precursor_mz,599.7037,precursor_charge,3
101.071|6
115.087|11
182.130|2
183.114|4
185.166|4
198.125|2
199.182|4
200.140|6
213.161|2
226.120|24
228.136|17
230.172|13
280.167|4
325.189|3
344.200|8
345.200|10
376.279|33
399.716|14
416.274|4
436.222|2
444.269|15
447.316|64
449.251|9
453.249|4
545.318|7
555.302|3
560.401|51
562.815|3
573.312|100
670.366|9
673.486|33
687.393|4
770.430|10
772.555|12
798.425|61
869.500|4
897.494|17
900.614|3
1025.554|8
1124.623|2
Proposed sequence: (tmt)-DVEPQVQVILAK(tmt) - 99%
Modifications: a TMT 6/10/11-plex tag on the N-terminus and a TMT 6/10/11-plex tag on K12
Elemental formula: C76[13C]8H143N17[15N]2O23
Monoisotopic mass: 1796.0813 Da
Precursor mass error: +4.4 ppm
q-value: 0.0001
Protein: Formiminotransferase-cyclodeaminase (Dhaf_3495, B8FQ52)
Position in protein: 57-68
Taxon: Desulfitobacterium hafniense
Measured neutral mass: 1796.089 Da
Order not fixed by the main ion series: none
Fragment annotation:
- 376.279: y1
- 447.316: y2
- 560.401: y3
- 673.486: y4
- 772.555: y5
- 900.614: y6
- 345.200: b1
- 444.269: b2
- 573.312: b3
- 670.366: b4
- 798.425: b5
- 897.494: b6
- 1025.554: b7
- 1124.623: b8
- 555.302: b3-H2O
- 416.274: a2
- 545.318: a3
- 770.430: a5
- 869.500: a6
- 185.166: int. VI-CO
- 198.125: int. PQ-CO
- 200.140: int. QV-CO
- 213.161: int. VI
- 226.120: int. PQ
- 228.136: int. QV
- 325.189: int. PQV
- 453.249: int. PQVQ
- 101.071: imm. Q
- 230.172: whole tag

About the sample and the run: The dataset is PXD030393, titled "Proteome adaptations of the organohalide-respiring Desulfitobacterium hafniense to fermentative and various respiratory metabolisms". The material is from Desulfitobacterium hafniense DCB-2. Conditions of this sample: strain: DCB-2; material: cells; extract: OFF-Gel peptide fraction; fraction: 01. For digestion, trypsin was used. These are HCD spectra acquired on Orbitrap Fusion Lumos.